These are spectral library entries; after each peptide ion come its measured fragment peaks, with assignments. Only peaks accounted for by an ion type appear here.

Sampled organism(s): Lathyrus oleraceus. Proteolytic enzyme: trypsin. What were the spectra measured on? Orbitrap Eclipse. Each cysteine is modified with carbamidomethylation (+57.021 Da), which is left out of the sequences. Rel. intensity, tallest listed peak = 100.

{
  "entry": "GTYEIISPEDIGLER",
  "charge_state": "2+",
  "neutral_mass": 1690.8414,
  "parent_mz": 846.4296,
  "msms": [
  {"mz": 136.08, "intensity": 44, "ion": "imm Y"},
  {"mz": 159.08, "intensity": 4, "ion": "b2"},
  {"mz": 173.13, "intensity": 4, "ion": "IS-28 internal"},
  {"mz": 175.12, "intensity": 13, "ion": "y1"},
  {"mz": 199.18, "intensity": 6, "ion": "II-28 internal"},
  {"mz": 201.13, "intensity": 5, "ion": "IS internal"},
  {"mz": 227.18, "intensity": 6, "ion": "II internal"},
  {"mz": 265.12, "intensity": 6, "ion": "TY internal"},
  {"mz": 293.11, "intensity": 44, "ion": "YE internal"},
  {"mz": 304.13, "intensity": 34, "ion": "b3-18"},
  {"mz": 304.16, "intensity": 4, "ion": "y2"},
  {"mz": 406.20, "intensity": 15, "ion": "YEI internal"},
  {"mz": 423.19, "intensity": 11, "ion": "a4"},
  {"mz": 433.17, "intensity": 12, "ion": "b4-18"},
  {"mz": 451.18, "intensity": 46, "ion": "b4"},
  {"mz": 474.27, "intensity": 9, "ion": "y4"},
  {"mz": 536.27, "intensity": 11, "ion": "a5"},
  {"mz": 546.26, "intensity": 15, "ion": "b5-18"},
  {"mz": 564.27, "intensity": 23, "ion": "b5"},
  {"mz": 587.35, "intensity": 36, "ion": "y5"},
  {"mz": 659.34, "intensity": 6, "ion": "b6-18"},
  {"mz": 677.35, "intensity": 7, "ion": "b6"},
  {"mz": 928.48, "intensity": 73, "ion": "y8"},
  {"mz": 929.48, "intensity": 83, "ion": "y8 13C"},
  {"mz": 1015.51, "intensity": 100, "ion": "y9"},
  {"mz": 1128.59, "intensity": 74, "ion": "y10"},
  {"mz": 1241.68, "intensity": 10, "ion": "y11"}
]
}
Conf.: 0.99

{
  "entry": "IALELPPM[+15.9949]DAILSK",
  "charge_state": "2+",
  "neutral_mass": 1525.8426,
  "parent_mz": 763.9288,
  "msms": [
  {"mz": 129.10, "intensity": 3, "ion": "y1-18"},
  {"mz": 147.11, "intensity": 2, "ion": "y1"},
  {"mz": 157.13, "intensity": 10, "ion": "a2"},
  {"mz": 185.13, "intensity": 17, "ion": "b2"},
  {"mz": 215.14, "intensity": 5, "ion": "LE-28 internal"},
  {"mz": 216.13, "intensity": 2, "ion": "y2-18"},
  {"mz": 234.14, "intensity": 3, "ion": "y2"},
  {"mz": 243.13, "intensity": 14, "ion": "LE internal"},
  {"mz": 298.21, "intensity": 10, "ion": "b3"},
  {"mz": 314.17, "intensity": 16, "ion": "ALE internal"},
  {"mz": 338.21, "intensity": 4, "ion": "LEL-18 internal"},
  {"mz": 347.23, "intensity": 2, "ion": "y3"},
  {"mz": 356.22, "intensity": 11, "ion": "LEL internal"},
  {"mz": 399.26, "intensity": 7, "ion": "a4"},
  {"mz": 409.25, "intensity": 3, "ion": "b4-18"},
  {"mz": 427.26, "intensity": 35, "ion": "b4"},
  {"mz": 445.73, "intensity": 2, "ion": "y8^2+"},
  {"mz": 457.18, "intensity": 2, "ion": "PPM[+15.9949]D internal"},
  {"mz": 462.26, "intensity": 3, "ion": "y9-64^2+"},
  {"mz": 494.26, "intensity": 25, "ion": "y9^2+"},
  {"mz": 512.35, "intensity": 7, "ion": "a5"},
  {"mz": 528.21, "intensity": 3, "ion": "PPM[+15.9949]DA internal"},
  {"mz": 531.35, "intensity": 3, "ion": "y5"},
  {"mz": 540.34, "intensity": 4, "ion": "b5"},
  {"mz": 550.81, "intensity": 3, "ion": "y10^2+"},
  {"mz": 641.30, "intensity": 8, "ion": "PPM[+15.9949]DAI internal"},
  {"mz": 826.47, "intensity": 4, "ion": "y8-64"},
  {"mz": 890.47, "intensity": 11, "ion": "y8"},
  {"mz": 923.52, "intensity": 45, "ion": "y9-64"},
  {"mz": 969.51, "intensity": 4, "ion": "y9-18"},
  {"mz": 987.52, "intensity": 100, "ion": "y9"},
  {"mz": 1036.60, "intensity": 5, "ion": "y10-64"},
  {"mz": 1100.60, "intensity": 13, "ion": "y10"},
  {"mz": 1211.63, "intensity": 2, "ion": "y11-18"},
  {"mz": 1229.64, "intensity": 5, "ion": "y11"},
  {"mz": 1342.73, "intensity": 2, "ion": "y12"}
]
}
Conf.: 0.99

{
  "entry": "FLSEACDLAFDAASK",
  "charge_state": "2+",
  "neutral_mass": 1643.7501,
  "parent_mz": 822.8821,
  "msms": [
  {"mz": 120.08, "intensity": 64, "ion": "imm F"},
  {"mz": 129.10, "intensity": 10, "ion": "y1-18"},
  {"mz": 130.09, "intensity": 5, "ion": "y1-17"},
  {"mz": 147.11, "intensity": 8, "ion": "y1"},
  {"mz": 173.13, "intensity": 4, "ion": "LS-28 internal"},
  {"mz": 189.09, "intensity": 9, "ion": "SE-28 internal"},
  {"mz": 201.12, "intensity": 7, "ion": "LS internal"},
  {"mz": 216.14, "intensity": 5, "ion": "y2-18"},
  {"mz": 217.08, "intensity": 20, "ion": "SE internal"},
  {"mz": 233.16, "intensity": 100, "ion": "a2"},
  {"mz": 234.15, "intensity": 16, "ion": "y2"},
  {"mz": 261.16, "intensity": 35, "ion": "b2"},
  {"mz": 263.10, "intensity": 5, "ion": "FD internal"},
  {"mz": 270.11, "intensity": 6, "ion": "SEA-18 internal"},
  {"mz": 276.07, "intensity": 6, "ion": "CD internal"},
  {"mz": 288.12, "intensity": 20, "ion": "SEA internal"},
  {"mz": 305.18, "intensity": 13, "ion": "y3"},
  {"mz": 330.18, "intensity": 11, "ion": "b3-18"},
  {"mz": 334.14, "intensity": 5, "ion": "AFD internal"},
  {"mz": 347.10, "intensity": 9, "ion": "ACD internal"},
  {"mz": 348.19, "intensity": 14, "ion": "b3"},
  {"mz": 376.22, "intensity": 24, "ion": "y4"},
  {"mz": 389.15, "intensity": 4, "ion": "CDL internal"},
  {"mz": 459.23, "intensity": 10, "ion": "b4-18"},
  {"mz": 460.18, "intensity": 8, "ion": "ACDL internal"},
  {"mz": 491.25, "intensity": 26, "ion": "y5"},
  {"mz": 530.26, "intensity": 5, "ion": "b5-18"},
  {"mz": 549.25, "intensity": 5, "ion": "y10^2+"},
  {"mz": 638.31, "intensity": 36, "ion": "y6"},
  {"mz": 709.35, "intensity": 57, "ion": "y7"},
  {"mz": 937.46, "intensity": 49, "ion": "y9"},
  {"mz": 1097.49, "intensity": 76, "ion": "y10"},
  {"mz": 1168.53, "intensity": 71, "ion": "y11"},
  {"mz": 1297.57, "intensity": 23, "ion": "y12"},
  {"mz": 1384.60, "intensity": 83, "ion": "y13"}
]
}
Conf.: 0.99

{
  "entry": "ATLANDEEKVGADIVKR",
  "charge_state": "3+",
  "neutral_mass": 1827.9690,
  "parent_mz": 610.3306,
  "msms": [
  {"mz": 145.10, "intensity": 15, "ion": "a2"},
  {"mz": 173.09, "intensity": 11, "ion": "b2"},
  {"mz": 175.12, "intensity": 13, "ion": "y1"},
  {"mz": 268.17, "intensity": 25, "ion": "b3-18"},
  {"mz": 303.21, "intensity": 4, "ion": "y2"},
  {"mz": 402.28, "intensity": 6, "ion": "y3"},
  {"mz": 486.25, "intensity": 4, "ion": "EEKV internal"},
  {"mz": 515.37, "intensity": 14, "ion": "y4"},
  {"mz": 552.97, "intensity": 5, "ion": "y15^3+"},
  {"mz": 553.30, "intensity": 11, "ion": "y15^3+ 13C"},
  {"mz": 557.83, "intensity": 5, "ion": "y10^2+"},
  {"mz": 604.66, "intensity": 4, "ion": "precursor-17^3+"},
  {"mz": 622.35, "intensity": 8, "ion": "y11^2+"},
  {"mz": 630.39, "intensity": 8, "ion": "y5"},
  {"mz": 679.87, "intensity": 15, "ion": "y12^2+"},
  {"mz": 701.43, "intensity": 6, "ion": "y6"},
  {"mz": 728.37, "intensity": 9, "ion": "y13-17^2+"},
  {"mz": 736.89, "intensity": 40, "ion": "y13^2+"},
  {"mz": 737.39, "intensity": 51, "ion": "y13^2+ 13C"},
  {"mz": 758.45, "intensity": 54, "ion": "y7"},
  {"mz": 772.41, "intensity": 76, "ion": "y14^2+"},
  {"mz": 772.91, "intensity": 100, "ion": "y14^2+ 13C"},
  {"mz": 820.44, "intensity": 7, "ion": "y15-17^2+"},
  {"mz": 828.95, "intensity": 45, "ion": "y15^2+"},
  {"mz": 829.45, "intensity": 78, "ion": "y15^2+ 13C"},
  {"mz": 857.52, "intensity": 31, "ion": "y8"},
  {"mz": 879.47, "intensity": 4, "ion": "y16^2+"},
  {"mz": 985.61, "intensity": 11, "ion": "y9"},
  {"mz": 1114.65, "intensity": 5, "ion": "y10"}
]
}
Conf.: 0.99

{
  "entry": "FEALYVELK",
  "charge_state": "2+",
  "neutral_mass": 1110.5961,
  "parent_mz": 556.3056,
  "msms": [
  {"mz": 84.04, "intensity": 5, "ion": "imm E-18"},
  {"mz": 84.08, "intensity": 4, "ion": "imm K-17"},
  {"mz": 86.10, "intensity": 17, "ion": "imm L/I"},
  {"mz": 102.05, "intensity": 5, "ion": "imm E"},
  {"mz": 120.08, "intensity": 100, "ion": "imm F"},
  {"mz": 129.10, "intensity": 9, "ion": "y1-18"},
  {"mz": 130.09, "intensity": 5, "ion": "y1-17"},
  {"mz": 136.08, "intensity": 10, "ion": "imm Y"},
  {"mz": 147.11, "intensity": 9, "ion": "y1"},
  {"mz": 201.09, "intensity": 4, "ion": "EA internal"},
  {"mz": 215.14, "intensity": 3, "ion": "EL-28 internal"},
  {"mz": 229.12, "intensity": 3, "ion": "VE internal"},
  {"mz": 235.14, "intensity": 5, "ion": "YV-28 internal"},
  {"mz": 243.13, "intensity": 7, "ion": "EL internal"},
  {"mz": 249.12, "intensity": 76, "ion": "a2"},
  {"mz": 260.20, "intensity": 13, "ion": "y2"},
  {"mz": 263.14, "intensity": 4, "ion": "YV internal"},
  {"mz": 277.12, "intensity": 49, "ion": "b2"},
  {"mz": 277.15, "intensity": 3, "ion": "LY internal"},
  {"mz": 314.17, "intensity": 6, "ion": "EAL internal"},
  {"mz": 348.16, "intensity": 18, "ion": "b3"},
  {"mz": 348.19, "intensity": 9, "ion": "ALY internal"},
  {"mz": 371.23, "intensity": 10, "ion": "y3-18"},
  {"mz": 389.24, "intensity": 12, "ion": "y3"},
  {"mz": 392.18, "intensity": 9, "ion": "YVE internal"},
  {"mz": 447.26, "intensity": 6, "ion": "ALYV internal"},
  {"mz": 488.31, "intensity": 16, "ion": "y4"},
  {"mz": 505.27, "intensity": 6, "ion": "LYVE internal"},
  {"mz": 651.37, "intensity": 32, "ion": "y5"},
  {"mz": 764.46, "intensity": 19, "ion": "y6"},
  {"mz": 835.49, "intensity": 75, "ion": "y7"},
  {"mz": 946.52, "intensity": 4, "ion": "y8-18"},
  {"mz": 964.54, "intensity": 15, "ion": "y8"}
]
}
Conf.: 0.99